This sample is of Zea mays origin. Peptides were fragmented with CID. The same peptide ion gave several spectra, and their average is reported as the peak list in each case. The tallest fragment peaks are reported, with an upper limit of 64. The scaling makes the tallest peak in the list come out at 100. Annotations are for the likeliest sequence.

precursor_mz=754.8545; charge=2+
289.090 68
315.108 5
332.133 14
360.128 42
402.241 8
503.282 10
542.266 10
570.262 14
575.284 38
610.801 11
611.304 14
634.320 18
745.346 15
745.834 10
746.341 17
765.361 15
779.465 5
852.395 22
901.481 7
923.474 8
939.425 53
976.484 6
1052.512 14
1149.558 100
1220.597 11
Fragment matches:
y10: 1149.558
b3: 289.090
y8: 939.425
b4: 360.128
y10++: 575.284
y7: 852.395
y5: 634.320
precursor-NH3++: 746.341
y6: 765.361
a4: 332.133
b6: 570.262
y9: 1052.512
y11++ iso1: 611.304
y11: 1220.597
y11++: 610.801
y4: 503.282
precursor-H2O++: 745.834
a6: 542.266
y3: 402.241
Top hit: C[Carbamidomethyl]GAAPISSMMTVQR
Match probability: 99%
Molecular formula: C60H105N19O20S3; Theoretical neutral mass: 1507.6945 Da; Order not shown by the fragments: C1-A3, V12-R14